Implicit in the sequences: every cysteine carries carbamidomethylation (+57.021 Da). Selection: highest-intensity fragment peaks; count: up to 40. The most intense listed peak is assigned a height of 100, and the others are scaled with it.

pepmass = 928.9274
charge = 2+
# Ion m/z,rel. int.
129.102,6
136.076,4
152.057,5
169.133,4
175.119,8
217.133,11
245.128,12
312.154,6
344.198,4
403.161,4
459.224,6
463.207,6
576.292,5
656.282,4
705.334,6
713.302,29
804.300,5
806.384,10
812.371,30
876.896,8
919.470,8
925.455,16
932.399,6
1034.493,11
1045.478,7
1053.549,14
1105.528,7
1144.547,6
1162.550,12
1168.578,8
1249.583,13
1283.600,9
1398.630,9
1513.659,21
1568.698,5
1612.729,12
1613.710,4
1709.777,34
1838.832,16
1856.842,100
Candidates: {"FPVDDDDKIVGGYTCR": "99%"}
PTMs: only the fixed ones; Formula: C80H121N21O28S; Calculated mass: 1855.8411 Da; Precursor mass error: -0.4 ppm; Explained intensity: 73%; Backbone bonds with an ion: 12 of 15; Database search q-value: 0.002; Termini: one end was not made by the enzyme; Residues the ladder does not order: G12-C15
Identified fragments: {"175.119": "y1 +R", "656.282": "y5", "713.302": "y6 +G", "812.371": "y7 +V", "925.455": "y8 +I", "1053.549": "y9 +K", "1168.578": "y10 +D", "1283.600": "y11 +D", "1398.630": "y12 +D", "1513.659": "y13 +D", "1612.729": "y14 +V", "1709.777": "y15 +P", "245.128": "b2 +FP", "344.198": "b3 +V", "459.224": "b4 +D", "804.300": "b7 +DDD", "932.399": "b8 +K", "1045.478": "b9 +I", "1144.547": "b10 +V", "217.133": "a2", "1856.842": "precursor", "312.154": "int. PVD", "136.076": "immonium Y"}

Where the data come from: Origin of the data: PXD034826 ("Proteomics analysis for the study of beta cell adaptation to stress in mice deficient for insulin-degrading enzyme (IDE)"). The biological material was derived from Mus musculus. Experimental condition: strain: NOD; material: pancreatic islets. Peptides were produced with trypsin as the protease. Instrument used: timsTOF. Where isotope peaks gave a fragment's charge, it was converted to its singly charged m/z.